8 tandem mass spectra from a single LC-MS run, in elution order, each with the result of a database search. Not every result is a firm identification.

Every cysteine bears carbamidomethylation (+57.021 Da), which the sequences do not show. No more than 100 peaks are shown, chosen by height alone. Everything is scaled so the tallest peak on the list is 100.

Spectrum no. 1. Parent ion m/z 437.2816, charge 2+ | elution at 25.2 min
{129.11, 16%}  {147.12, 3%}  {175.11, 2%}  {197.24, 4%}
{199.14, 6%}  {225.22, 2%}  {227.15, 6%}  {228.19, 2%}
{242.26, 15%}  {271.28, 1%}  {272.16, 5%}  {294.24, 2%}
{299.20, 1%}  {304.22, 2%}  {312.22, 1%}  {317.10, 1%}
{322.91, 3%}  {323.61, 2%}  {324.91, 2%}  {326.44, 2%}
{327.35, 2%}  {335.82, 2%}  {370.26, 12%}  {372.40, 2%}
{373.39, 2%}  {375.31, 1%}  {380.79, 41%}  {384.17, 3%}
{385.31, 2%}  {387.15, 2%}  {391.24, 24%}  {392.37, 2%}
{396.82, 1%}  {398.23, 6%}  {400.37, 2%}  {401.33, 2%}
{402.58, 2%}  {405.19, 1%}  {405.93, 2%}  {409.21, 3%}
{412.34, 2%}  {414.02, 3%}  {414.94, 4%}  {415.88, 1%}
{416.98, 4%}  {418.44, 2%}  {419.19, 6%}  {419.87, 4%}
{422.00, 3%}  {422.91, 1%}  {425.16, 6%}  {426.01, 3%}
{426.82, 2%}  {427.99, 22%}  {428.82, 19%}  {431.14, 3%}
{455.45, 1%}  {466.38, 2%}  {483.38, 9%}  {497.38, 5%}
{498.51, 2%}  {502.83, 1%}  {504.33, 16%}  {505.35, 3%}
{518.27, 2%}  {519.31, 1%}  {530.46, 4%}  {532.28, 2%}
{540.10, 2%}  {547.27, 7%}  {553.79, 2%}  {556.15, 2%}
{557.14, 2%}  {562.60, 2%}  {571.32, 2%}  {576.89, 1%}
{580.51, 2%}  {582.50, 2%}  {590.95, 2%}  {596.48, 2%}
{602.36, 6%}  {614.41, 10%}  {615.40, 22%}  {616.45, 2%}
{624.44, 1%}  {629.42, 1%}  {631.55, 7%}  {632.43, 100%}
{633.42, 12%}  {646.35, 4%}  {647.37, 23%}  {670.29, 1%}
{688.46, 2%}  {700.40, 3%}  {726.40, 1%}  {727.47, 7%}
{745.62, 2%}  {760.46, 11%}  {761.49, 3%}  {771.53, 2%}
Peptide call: IKQLPFK
Conf.: 90%
Other candidates: none found
Formula: C43H72N10O9
Theoretical neutral mass: 872.5484 Da
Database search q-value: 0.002
Protein: Uncharacterized protein (NWMN_0860, A0A0H3K7T7)
Position in protein: 414-420
Peak annotations: 129.11 y1-H2O, 147.12 y1, 242.26 b2, 370.26 b3, 380.79 y6^2, 391.24 y3, 392.37 y3 13C, 483.38 b4, 504.33 y4, 505.35 y4 13C, 614.41 y5-H2O, 615.40 y5-NH3, 616.45 y5-NH3 13C, 632.43 y5, 633.42 y5 13C, 727.47 b6, 760.46 y6, 761.49 y6 13C

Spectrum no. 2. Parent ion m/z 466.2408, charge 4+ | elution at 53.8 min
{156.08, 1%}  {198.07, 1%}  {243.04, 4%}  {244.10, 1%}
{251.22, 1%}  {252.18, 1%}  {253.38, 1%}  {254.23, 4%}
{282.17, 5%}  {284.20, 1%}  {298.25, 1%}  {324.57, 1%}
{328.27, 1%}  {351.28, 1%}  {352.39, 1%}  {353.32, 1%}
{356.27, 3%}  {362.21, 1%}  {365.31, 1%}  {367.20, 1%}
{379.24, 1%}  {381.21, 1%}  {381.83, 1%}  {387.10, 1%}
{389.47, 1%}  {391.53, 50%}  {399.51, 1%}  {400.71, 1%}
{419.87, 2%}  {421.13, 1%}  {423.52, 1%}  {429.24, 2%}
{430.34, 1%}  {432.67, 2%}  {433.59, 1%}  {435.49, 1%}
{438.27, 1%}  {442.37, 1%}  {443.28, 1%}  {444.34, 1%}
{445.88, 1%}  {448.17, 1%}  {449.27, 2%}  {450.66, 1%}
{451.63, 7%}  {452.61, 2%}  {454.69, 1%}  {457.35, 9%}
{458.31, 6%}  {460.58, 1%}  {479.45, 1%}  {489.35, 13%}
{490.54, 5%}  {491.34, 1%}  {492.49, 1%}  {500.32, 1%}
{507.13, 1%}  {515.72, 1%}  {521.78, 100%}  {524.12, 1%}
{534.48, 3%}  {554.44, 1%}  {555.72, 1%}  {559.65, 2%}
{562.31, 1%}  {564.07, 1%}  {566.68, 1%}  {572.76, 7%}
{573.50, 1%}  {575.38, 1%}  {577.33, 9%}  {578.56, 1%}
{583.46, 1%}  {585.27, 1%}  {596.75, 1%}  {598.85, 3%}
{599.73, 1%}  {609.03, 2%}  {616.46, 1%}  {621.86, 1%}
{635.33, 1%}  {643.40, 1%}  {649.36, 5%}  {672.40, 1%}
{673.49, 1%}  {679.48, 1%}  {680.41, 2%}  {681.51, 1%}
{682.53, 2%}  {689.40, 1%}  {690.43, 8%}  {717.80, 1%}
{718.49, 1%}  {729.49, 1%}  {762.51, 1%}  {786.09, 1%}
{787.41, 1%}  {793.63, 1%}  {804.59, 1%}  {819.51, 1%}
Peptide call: no reliable match

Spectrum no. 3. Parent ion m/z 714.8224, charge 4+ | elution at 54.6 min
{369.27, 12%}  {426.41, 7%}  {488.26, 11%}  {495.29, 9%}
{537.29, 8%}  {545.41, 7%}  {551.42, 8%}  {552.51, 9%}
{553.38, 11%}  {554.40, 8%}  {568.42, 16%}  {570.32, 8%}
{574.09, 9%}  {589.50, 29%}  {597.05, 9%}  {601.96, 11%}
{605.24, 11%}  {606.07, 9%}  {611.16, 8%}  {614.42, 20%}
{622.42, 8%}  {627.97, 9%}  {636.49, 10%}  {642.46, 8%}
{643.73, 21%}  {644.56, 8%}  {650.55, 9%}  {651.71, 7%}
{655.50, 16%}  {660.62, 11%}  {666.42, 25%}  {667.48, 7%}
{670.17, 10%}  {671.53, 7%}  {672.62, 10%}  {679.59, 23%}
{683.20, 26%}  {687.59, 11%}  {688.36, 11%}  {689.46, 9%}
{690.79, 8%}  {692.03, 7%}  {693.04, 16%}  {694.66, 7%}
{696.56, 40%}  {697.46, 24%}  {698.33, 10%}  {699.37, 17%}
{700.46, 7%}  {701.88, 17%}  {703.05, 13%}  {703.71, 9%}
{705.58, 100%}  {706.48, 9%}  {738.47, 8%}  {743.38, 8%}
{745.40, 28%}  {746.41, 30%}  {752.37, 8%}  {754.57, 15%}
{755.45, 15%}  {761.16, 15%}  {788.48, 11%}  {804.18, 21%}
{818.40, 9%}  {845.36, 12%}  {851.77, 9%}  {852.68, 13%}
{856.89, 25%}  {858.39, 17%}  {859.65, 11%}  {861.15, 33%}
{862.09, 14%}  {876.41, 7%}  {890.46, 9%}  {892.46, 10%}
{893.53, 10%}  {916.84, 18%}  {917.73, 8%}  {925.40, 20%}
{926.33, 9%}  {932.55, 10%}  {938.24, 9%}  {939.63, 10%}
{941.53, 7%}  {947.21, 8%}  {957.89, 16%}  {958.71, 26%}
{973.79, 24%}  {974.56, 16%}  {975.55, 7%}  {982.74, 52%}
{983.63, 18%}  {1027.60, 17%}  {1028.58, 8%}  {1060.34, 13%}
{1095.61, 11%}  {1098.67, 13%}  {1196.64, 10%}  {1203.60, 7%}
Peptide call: unidentified

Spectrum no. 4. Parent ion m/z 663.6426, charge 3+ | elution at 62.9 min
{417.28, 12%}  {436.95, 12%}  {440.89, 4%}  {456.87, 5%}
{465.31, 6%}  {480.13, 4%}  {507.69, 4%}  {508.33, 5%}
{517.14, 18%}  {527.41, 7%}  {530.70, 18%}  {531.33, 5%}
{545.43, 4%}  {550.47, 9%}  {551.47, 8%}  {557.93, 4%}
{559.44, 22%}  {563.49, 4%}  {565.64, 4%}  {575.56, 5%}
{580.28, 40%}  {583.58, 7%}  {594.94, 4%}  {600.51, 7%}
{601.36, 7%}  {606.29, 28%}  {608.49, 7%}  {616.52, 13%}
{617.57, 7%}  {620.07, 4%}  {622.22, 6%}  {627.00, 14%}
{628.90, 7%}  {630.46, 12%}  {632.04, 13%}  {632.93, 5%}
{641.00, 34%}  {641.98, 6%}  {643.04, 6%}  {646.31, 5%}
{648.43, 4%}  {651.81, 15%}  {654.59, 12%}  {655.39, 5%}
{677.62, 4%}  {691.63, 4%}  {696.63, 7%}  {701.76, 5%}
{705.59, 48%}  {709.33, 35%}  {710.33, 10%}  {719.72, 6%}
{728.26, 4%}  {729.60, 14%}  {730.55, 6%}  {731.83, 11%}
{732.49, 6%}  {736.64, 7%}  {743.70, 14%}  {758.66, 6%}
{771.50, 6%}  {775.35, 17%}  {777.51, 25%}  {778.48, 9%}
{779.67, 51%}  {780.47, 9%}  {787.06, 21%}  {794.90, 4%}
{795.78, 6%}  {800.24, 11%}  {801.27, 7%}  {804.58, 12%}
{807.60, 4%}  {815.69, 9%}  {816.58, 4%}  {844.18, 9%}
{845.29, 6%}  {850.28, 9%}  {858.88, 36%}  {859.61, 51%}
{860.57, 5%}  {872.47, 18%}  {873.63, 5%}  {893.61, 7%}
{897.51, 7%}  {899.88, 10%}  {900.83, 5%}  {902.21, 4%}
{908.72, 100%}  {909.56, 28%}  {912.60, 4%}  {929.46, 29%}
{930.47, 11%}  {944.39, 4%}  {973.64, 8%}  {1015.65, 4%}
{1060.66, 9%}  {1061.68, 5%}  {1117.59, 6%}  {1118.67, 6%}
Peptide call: no reliable match

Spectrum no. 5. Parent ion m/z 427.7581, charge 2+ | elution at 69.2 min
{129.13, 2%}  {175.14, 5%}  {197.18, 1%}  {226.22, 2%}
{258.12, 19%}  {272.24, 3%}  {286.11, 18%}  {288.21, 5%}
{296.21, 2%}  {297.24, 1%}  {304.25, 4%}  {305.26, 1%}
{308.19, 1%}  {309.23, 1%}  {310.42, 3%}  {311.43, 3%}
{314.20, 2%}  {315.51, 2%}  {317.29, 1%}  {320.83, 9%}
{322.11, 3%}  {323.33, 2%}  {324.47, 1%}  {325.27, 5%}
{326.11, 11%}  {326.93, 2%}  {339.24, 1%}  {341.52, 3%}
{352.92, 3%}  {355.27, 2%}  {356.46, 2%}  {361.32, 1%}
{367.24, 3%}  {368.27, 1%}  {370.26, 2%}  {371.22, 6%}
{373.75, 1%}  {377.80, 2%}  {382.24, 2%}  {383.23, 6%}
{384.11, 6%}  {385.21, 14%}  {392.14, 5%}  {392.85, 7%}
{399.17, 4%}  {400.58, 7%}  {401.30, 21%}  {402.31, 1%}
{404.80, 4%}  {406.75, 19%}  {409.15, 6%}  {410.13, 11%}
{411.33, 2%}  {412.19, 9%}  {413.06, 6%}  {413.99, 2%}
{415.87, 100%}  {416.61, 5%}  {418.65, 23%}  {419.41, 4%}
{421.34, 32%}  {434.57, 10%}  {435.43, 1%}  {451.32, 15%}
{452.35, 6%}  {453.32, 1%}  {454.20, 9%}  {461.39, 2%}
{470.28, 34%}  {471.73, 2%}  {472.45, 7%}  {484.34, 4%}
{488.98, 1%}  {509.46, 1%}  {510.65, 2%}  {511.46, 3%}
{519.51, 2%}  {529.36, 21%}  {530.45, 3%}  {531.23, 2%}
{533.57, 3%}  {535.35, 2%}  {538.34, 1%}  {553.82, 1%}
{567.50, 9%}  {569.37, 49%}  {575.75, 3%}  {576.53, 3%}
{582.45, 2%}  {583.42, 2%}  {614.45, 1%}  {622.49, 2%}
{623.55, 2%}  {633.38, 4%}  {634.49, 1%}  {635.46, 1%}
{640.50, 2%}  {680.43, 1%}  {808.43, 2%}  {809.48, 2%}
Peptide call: not identified

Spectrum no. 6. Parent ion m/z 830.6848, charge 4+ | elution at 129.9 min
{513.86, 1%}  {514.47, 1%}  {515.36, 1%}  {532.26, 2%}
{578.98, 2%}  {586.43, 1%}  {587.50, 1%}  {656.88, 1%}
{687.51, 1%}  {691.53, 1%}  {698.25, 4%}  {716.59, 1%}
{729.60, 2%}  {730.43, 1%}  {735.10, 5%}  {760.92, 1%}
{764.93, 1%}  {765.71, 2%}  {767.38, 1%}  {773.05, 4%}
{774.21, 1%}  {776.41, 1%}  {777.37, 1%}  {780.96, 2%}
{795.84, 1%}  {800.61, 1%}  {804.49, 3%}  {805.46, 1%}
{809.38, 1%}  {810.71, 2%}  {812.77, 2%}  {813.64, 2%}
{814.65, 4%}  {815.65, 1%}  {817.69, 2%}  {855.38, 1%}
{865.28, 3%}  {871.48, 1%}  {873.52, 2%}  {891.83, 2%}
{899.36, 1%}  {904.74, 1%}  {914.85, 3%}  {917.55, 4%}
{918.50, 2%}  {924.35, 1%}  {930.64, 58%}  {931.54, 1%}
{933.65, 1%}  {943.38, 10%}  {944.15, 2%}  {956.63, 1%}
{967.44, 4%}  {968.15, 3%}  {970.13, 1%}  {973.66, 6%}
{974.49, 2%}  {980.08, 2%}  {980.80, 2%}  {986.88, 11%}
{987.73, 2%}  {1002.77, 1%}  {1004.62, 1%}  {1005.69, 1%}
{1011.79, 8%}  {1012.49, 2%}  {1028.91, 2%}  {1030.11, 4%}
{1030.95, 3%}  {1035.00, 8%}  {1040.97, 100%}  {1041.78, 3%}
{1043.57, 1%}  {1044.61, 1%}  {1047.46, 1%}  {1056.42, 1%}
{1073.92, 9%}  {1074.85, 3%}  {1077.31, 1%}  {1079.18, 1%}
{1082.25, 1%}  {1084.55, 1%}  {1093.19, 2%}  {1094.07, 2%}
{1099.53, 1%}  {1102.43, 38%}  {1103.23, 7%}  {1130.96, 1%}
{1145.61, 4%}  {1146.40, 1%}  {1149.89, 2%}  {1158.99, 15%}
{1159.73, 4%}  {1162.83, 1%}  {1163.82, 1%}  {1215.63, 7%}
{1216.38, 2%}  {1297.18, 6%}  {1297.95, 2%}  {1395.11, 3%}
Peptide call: SLSDEPVYILGSSSGSIVAMHVLKDYPEVVK
Conf.: 99%
Other candidates: none found
Formula: C149H239N35O48S
Theoretical neutral mass: 3318.7057 Da
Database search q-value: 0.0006
Protein: Uncharacterized hydrolase SAV2581 (SAV2581, Q99R57)
Position in protein: 91-121
Peak annotations: 814.65 y14^2, 914.85 y16^2, 930.64 y26^3, 943.38 y17^2, 986.88 y18^2, 1030.11 y19^2, 1035.00 y29-NH3^3 or y29-H2O^3, 1040.97 y29^3, 1073.92 y20^2, 1102.43 y21^2, 1158.99 y22^2

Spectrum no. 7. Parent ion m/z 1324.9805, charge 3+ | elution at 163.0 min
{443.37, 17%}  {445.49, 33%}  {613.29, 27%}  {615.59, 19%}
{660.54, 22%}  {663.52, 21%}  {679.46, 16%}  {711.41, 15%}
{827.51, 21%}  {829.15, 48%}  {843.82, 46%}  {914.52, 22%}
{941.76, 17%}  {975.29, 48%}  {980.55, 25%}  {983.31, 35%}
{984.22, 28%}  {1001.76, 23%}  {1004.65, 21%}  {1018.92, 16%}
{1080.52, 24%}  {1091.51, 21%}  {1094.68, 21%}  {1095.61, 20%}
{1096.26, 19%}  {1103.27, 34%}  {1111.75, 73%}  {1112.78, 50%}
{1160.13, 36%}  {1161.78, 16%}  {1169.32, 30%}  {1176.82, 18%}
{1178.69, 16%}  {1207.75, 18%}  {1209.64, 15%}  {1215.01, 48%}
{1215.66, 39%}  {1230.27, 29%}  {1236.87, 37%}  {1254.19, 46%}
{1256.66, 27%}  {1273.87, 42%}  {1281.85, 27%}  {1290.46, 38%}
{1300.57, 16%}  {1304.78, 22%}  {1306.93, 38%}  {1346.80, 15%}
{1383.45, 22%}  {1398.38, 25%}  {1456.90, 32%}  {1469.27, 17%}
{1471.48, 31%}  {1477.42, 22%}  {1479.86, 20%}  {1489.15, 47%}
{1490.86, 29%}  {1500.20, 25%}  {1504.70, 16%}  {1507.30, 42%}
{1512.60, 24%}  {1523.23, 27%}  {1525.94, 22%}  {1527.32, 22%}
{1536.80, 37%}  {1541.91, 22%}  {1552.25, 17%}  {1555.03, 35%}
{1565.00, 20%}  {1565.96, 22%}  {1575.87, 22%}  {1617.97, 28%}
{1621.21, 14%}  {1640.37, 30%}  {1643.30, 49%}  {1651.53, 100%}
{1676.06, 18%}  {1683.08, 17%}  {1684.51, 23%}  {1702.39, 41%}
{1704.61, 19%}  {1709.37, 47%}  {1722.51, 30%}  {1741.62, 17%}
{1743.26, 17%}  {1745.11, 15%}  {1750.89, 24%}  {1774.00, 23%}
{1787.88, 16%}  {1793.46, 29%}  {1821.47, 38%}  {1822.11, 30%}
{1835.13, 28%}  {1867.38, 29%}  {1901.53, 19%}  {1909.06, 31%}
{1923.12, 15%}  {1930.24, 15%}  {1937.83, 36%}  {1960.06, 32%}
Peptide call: unidentified

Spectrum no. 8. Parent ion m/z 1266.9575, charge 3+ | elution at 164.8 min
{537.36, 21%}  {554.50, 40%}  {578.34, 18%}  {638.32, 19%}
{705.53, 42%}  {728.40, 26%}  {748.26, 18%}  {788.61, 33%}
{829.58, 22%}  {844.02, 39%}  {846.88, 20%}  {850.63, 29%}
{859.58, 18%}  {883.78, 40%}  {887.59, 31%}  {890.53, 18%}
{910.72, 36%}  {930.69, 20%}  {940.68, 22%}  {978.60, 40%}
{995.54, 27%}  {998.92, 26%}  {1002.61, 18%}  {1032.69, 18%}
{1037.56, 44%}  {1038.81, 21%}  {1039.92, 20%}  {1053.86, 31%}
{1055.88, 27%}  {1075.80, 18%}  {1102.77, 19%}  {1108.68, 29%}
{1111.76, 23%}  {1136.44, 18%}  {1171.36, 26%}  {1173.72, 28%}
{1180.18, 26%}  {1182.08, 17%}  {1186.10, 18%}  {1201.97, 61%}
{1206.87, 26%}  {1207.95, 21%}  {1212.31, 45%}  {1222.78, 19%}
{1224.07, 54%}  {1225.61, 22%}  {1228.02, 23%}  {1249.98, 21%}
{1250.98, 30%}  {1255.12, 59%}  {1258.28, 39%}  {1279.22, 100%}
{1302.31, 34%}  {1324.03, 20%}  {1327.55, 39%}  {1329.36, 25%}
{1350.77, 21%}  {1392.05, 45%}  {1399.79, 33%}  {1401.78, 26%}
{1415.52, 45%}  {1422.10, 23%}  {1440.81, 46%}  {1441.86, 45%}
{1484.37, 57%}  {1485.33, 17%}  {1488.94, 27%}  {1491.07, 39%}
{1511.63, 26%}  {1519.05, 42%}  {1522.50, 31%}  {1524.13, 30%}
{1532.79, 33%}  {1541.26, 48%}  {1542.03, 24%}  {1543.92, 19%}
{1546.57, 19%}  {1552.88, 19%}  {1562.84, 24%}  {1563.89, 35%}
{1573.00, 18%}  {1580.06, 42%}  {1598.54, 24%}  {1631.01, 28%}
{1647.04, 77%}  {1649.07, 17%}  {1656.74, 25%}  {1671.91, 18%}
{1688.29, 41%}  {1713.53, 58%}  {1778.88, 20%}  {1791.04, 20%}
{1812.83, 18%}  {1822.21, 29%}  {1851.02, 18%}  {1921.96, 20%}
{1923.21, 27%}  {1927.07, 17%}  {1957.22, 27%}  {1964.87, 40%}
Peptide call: unidentified

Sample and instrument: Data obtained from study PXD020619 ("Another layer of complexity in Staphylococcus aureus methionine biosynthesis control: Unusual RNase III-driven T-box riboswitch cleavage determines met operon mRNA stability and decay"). Sampled organism(s): Staphylococcus aureus subsp. aureus str. Newman. Sample details: strain: Newman; material: cells; medium: chemically defined medium without methionine; treatment: methionine addition after methionine deprivation; dose: 10 mM methionine; time: 240 min after methionine addition; method: Orbitrap Elite, label-free. Digestion was done with trypsin. The fragmentation method was CID. Fragment tolerance: 0.5 m/z.